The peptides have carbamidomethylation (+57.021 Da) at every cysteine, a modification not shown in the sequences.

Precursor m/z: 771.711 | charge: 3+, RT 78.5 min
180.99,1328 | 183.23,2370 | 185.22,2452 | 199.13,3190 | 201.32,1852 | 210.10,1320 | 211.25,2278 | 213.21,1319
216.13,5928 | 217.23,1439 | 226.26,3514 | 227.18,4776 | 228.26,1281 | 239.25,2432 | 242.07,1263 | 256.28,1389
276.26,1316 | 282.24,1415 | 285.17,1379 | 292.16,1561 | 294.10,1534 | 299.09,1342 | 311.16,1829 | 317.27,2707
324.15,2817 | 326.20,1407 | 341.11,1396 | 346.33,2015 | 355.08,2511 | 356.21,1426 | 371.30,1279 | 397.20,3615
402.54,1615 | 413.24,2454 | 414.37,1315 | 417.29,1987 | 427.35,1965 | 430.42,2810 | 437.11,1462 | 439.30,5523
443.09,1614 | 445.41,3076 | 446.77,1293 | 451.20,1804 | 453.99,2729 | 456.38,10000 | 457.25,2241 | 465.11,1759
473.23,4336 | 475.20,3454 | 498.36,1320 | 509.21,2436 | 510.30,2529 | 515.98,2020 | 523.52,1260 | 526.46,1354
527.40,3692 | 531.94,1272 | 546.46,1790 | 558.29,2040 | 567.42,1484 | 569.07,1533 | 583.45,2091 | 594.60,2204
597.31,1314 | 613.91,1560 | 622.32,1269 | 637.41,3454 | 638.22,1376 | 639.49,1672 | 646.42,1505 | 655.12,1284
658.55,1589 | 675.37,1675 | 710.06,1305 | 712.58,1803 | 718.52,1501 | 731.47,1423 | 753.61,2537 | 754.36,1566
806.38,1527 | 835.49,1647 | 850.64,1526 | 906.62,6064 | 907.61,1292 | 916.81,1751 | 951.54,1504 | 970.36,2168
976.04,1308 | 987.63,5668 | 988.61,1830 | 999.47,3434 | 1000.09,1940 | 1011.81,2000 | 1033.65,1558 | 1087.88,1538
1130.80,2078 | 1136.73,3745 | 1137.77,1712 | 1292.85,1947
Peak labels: 216.13: b(2) | 276.26: y(2) | 317.27: b(3) | 430.42: y(4) | 453.99: y(8)++ | 567.42: y(5) | 569.07: y(10)++ | 906.62: y(8) | 907.61: y(8) M+1 | 999.47: y(18)++ | 1136.73: y(10) | 1137.77: y(10) M+1 | 1292.85: y(12)
Top hit: TNTPEFALM(ox)GVTEPELHGPTR
Est. probability: 99%
Share of listed intensity explained: 17%
Bonds covered: 8 of 20
Measured neutral mass: 2312.111 Da

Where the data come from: Digested with trypsin. Acquired with HCD fragmentation. Low-resolution MS/MS; allow 0.5 m/z on fragment masses.